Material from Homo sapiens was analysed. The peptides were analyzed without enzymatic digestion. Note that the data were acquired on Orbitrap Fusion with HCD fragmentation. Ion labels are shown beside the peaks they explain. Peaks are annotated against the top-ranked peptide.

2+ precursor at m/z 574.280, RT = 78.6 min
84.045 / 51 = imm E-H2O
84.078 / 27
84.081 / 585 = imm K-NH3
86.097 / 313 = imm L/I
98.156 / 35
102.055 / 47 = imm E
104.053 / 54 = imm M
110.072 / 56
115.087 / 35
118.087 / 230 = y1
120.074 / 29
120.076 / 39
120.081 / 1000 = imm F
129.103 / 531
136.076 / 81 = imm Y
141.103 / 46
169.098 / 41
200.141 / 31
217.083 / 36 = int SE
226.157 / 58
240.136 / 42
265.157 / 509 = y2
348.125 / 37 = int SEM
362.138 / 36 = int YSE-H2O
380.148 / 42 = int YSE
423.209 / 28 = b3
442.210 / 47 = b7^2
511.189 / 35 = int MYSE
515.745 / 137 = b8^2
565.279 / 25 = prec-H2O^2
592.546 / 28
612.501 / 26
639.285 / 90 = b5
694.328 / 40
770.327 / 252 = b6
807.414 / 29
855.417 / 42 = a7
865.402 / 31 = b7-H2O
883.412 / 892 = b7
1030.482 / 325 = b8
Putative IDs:
- KMYSEMIFV (confident)
Theoretical neutral mass: 1146.5453 Da | Matched intensity: 82% | Protein's organism: Homo sapiens | Order not fixed by the main ion series: K1-Y3, S4-E5